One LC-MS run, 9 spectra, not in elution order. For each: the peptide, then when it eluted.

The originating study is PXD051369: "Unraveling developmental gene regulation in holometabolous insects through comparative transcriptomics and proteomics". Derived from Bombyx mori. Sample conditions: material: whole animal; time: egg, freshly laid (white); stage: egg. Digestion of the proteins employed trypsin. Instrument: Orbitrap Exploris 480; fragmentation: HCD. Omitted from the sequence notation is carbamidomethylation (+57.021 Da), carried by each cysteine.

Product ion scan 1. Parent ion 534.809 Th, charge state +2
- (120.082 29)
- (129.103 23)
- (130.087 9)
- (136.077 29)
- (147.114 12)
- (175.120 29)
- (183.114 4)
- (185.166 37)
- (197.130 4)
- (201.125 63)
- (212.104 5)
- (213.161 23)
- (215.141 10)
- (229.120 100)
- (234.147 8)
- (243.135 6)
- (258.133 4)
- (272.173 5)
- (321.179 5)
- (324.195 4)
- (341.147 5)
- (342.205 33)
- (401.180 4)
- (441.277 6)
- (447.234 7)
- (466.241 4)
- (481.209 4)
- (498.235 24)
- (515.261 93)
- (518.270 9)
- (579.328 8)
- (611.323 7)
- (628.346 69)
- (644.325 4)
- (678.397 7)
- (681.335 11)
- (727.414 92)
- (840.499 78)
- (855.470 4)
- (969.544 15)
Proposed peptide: VEIVLPNER
Probability correct: 99%
Also possible: none close
Fragment ions: 175.120 y1+, 185.166 internal IV-CO, 201.125 a2+, 212.104 internal PN, 213.161 internal IV, 215.141 internal EI-CO, 229.120 b2+, 243.135 internal EI, 258.133 y4++, 324.195 b3-H2O+, 341.147 internal PNE, 342.205 b3+, 401.180 y3-NH3+, 441.277 b4+, 498.235 y4-NH3+, 515.261 y4+, 611.323 y5-NH3+, 628.346 y5+, 727.414 y6+, 840.499 y7+, 969.544 y8+
Elution time: 74.8 minutes

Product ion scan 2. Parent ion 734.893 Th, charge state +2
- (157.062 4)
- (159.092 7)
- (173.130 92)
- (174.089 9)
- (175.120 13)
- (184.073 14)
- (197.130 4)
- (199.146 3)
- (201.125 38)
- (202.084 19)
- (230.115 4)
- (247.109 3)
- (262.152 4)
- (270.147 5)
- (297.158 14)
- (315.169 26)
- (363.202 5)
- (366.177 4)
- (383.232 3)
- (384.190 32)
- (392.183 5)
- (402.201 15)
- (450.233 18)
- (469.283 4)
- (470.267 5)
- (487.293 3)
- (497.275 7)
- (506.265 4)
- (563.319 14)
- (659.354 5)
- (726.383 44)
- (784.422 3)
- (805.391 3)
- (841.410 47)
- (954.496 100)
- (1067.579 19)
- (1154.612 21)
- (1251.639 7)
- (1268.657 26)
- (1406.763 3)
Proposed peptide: SINSILDYISTSR
Probability correct: 99%
Also possible: none close
Fragment ions: 173.130 a2+, 174.089 internal NS-CO, 175.120 y1+, 184.073 internal NS-H2O, 201.125 b2+, 202.084 internal NS, 262.152 y2+, 297.158 b3-H2O+, 315.169 b3+, 363.202 y3+, 384.190 b4-H2O+, 392.183 internal LDY, 402.201 b4+, 450.233 y4+, 497.275 b5-H2O+, 563.319 y5+, 726.383 y6+, 841.410 y7+, 954.496 y8+, 1067.579 y9+, 1154.612 y10+, 1251.639 y11-NH3+, 1268.657 y11+
Elution time: 110.3 minutes

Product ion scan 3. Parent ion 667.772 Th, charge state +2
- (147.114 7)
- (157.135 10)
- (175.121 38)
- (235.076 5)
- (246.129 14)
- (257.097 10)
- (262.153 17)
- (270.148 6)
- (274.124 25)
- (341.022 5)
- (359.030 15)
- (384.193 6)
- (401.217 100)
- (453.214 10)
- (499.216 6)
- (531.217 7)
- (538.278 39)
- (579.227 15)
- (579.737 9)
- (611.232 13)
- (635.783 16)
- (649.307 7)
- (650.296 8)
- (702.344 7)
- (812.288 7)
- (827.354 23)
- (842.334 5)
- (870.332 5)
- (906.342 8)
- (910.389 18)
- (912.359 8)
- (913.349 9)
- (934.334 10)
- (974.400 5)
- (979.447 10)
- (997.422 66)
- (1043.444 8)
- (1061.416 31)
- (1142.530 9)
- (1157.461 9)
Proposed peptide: LCSM[Oxidation]CEHPER
Probability correct: 99%
Also possible: none close
Fragment ions: 175.121 y1+, 235.076 internal SM[Oxidation], 246.129 a2+, 274.124 b2+, 384.193 y3-NH3+, 401.217 y3+, 499.216 y8-CH4SO++, 531.217 y8++, 538.278 y4+, 611.232 y9++, 649.307 y5-H2O+, 650.296 y5-NH3+, 827.354 y6+, 870.332 b7-CH4SO+, 910.389 y7-CH4SO+, 934.334 b7+, 974.400 y7+, 997.422 y8-CH4SO+, 1061.416 y8+, 1157.461 y9-CH4SO+
Elution time: 20.4 minutes

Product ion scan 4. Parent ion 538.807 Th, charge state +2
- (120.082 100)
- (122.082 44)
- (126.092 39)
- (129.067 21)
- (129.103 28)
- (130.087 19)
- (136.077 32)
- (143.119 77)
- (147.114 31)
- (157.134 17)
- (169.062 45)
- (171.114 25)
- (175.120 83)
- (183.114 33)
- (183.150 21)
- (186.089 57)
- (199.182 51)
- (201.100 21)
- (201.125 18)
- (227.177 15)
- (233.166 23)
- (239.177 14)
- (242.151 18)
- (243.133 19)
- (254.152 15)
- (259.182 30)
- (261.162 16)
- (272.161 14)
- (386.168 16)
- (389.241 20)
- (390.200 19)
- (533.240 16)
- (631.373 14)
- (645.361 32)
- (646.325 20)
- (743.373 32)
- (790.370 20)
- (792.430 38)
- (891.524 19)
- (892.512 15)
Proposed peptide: GQFLEIIEK
Probability correct: 98%
Also possible: none close
Fragment ions: 120.082 Imm-F, 129.103 y1-H2O+, 130.087 y1-NH3+, 147.114 y1+, 169.062 b2-NH3+, 186.089 b2+, 389.241 y3+, 631.373 y5+, 891.524 y7+
Elution time: 90.4 minutes

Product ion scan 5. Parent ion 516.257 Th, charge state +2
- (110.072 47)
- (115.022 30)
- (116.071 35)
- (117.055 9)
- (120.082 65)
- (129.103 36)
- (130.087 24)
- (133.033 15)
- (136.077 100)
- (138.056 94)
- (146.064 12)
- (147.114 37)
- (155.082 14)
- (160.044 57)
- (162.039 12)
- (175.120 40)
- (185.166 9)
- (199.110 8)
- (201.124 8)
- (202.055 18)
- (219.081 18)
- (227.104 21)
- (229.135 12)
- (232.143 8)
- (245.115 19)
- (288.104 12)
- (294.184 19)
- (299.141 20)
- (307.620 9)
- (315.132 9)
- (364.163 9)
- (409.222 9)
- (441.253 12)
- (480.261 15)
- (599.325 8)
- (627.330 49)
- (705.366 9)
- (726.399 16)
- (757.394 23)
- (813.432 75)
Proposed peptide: AM[Oxidation]SVFAFSR
Probability correct: 99%
Also possible: none close
Fragment ions: 120.082 Imm-F, 155.082 b2-CH4SO+, 175.120 y1+, 219.081 b2+, 288.104 b3-H2O+, 409.222 y3+, 480.261 y4+, 627.330 y5+, 726.399 y6+, 813.432 y7+
Elution time: 74.0 minutes

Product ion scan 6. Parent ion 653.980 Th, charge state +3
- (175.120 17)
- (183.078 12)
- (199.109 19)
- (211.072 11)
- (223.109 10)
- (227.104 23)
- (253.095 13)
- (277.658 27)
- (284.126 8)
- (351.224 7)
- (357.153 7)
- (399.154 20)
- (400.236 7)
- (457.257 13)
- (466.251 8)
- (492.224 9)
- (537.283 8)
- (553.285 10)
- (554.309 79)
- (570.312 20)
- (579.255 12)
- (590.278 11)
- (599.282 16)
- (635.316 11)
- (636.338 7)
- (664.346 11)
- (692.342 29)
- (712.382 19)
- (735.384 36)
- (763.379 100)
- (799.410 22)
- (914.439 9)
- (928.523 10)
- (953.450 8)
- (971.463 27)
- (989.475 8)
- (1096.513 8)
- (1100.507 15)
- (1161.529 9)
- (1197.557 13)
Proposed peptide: GRYDSLAPEGDSGTPGPQR
Probability correct: 99%
Also possible: none close
Fragment ions: 175.120 y1+, 199.109 internal TP, 227.104 internal PE, 277.658 y5++, 284.126 internal PEG, 399.154 internal PEGD, 400.236 y3+, 457.257 y4+, 492.224 b4+, 537.283 y5-NH3+, 554.309 y5+, 579.255 b5+, 590.278 y12-H2O++, 599.282 y12++, 664.346 a6+, 692.342 b6+, 712.382 y7+, 735.384 a7+, 763.379 b7+, 799.410 y8+, 914.439 y9+, 953.450 y10-H2O+, 971.463 y10+, 989.475 b9+, 1100.507 y11+, 1161.529 b11+, 1197.557 y12+
Elution time: 50.0 minutes

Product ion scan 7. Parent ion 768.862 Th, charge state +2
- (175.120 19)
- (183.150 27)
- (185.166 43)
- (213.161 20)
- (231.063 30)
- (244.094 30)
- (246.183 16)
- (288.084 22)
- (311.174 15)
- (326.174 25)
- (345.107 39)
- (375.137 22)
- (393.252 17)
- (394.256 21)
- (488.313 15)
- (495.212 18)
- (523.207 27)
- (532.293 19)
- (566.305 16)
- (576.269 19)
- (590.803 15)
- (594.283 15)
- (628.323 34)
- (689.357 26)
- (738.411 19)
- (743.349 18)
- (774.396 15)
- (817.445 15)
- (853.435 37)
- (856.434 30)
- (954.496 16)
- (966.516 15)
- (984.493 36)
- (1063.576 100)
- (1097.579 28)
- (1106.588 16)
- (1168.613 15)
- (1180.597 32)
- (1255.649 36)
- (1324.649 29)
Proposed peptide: DDGGEPIDSYLVEK
Probability correct: 98%
Also possible: none close
Fragment ions: 231.063 b2+, 244.094 internal GGE, 288.084 b3+, 326.174 internal PID, 345.107 b4+, 488.313 y4+, 532.293 y9++, 576.269 internal PIDSY, 689.357 internal PIDSYL, 738.411 y6+, 853.435 y7+, 966.516 y8+, 1063.576 y9+
Elution time: 83.4 minutes

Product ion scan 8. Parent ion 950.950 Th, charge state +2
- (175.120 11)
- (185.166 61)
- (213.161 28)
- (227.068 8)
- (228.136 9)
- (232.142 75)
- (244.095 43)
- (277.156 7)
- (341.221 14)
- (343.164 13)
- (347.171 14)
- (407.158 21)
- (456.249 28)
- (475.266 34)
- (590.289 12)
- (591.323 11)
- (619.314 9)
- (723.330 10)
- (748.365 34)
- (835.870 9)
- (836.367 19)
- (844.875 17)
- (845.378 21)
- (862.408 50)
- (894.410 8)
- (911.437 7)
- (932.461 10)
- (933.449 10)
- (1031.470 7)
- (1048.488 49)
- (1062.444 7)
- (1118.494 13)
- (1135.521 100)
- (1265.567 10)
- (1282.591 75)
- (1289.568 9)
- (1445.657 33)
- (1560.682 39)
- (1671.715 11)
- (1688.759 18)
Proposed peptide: LVQDYFSWNGTDKDGR
Probability correct: 99%
Also possible: none close
Fragment ions: 175.120 y1+, 185.166 a2+, 213.161 b2+, 228.136 internal VQ, 232.142 y2+, 244.095 internal QD, 341.221 b3+, 343.164 internal VQD, 347.171 y3+, 407.158 internal QDY, 456.249 b4+, 475.266 y4+, 590.289 y5+, 619.314 b5+, 723.330 y12++, 748.365 y7+, 835.870 y14-H2O++, 836.367 y14-NH3++, 844.875 y14++, 845.378 y8-NH3+, 862.408 y8+, 894.410 y15++, 1031.470 y9-NH3+, 1048.488 y9+, 1118.494 y10-NH3+, 1135.521 y10+, 1265.567 y11-NH3+, 1282.591 y11+, 1445.657 y12+, 1560.682 y13+, 1671.715 y14-NH3+
Elution time: 82.7 minutes

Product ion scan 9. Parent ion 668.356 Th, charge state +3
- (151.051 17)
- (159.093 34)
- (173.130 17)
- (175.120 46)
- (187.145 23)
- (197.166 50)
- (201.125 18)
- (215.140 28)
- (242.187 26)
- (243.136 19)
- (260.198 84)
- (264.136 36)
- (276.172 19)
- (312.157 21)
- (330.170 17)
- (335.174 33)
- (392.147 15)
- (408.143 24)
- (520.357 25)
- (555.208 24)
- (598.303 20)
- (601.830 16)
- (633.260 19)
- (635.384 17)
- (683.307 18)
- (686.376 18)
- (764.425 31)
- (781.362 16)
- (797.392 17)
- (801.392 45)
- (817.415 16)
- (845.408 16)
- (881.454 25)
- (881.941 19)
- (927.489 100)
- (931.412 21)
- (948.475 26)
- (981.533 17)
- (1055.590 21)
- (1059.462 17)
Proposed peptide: KIESIDDFKYEDFIIK
Probability correct: 99%
Also possible: none close
Fragment ions: 173.130 internal SI-CO, 187.145 y3++, 201.125 internal SI, 215.140 internal IE-CO, 242.187 b2+, 243.136 internal IE, 260.198 y2+, 276.172 internal FK, 312.157 internal IES-H2O, 330.170 internal IES, 392.147 internal EDF, 408.143 internal YED, 520.357 y4+, 555.208 internal YEDF, 601.830 y9++, 635.384 y5+, 686.376 b6+, 764.425 y6+, 927.489 y7+, 948.475 b8+, 1055.590 y8+
Elution time: 99.5 minutes